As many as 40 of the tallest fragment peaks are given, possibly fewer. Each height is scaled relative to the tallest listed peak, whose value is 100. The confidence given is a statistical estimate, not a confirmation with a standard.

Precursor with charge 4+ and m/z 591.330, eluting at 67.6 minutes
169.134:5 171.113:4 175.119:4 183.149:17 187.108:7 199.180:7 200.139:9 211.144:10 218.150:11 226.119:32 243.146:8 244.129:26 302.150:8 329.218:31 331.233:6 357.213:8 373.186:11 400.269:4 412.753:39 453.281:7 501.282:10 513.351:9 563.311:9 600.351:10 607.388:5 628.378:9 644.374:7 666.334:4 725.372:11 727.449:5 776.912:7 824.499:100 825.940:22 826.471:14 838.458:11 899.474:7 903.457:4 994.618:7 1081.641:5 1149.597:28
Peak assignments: y2 (218.150) | y3 (331.233) | y5 (607.388) | y10 (1149.597) | y14 2+ (776.912) | b2 (211.144) | y2-H2O (200.139) | a2 (183.149)
Likeliest peptide: LPLNKFPGFAKPGMEQYLLAK
ID confidence: fairly high
Close rivals: -
Formula: C113H176N26O27S; Calculated monoisotopic mass: 2361.2919 Da; Matched intensity: 17%; Bond coverage: 6 of 20; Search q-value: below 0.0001; Taxon: Mus musculus; Measured neutral mass: 2361.291 Da; Stretches of unproven order: L1-P2, L3-P7, G8-K11, P12-Q16, Y17-L18, A20-K21

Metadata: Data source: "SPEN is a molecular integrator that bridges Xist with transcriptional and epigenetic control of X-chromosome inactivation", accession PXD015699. The biological source of the sample is Mus musculus. Sample details: material: nuclear extract; extract: GFP-trap immunoprecipitate. Proteins were subjected to digestion with trypsin. Instrument and fragmentation method: Q Exactive HF-X, HCD.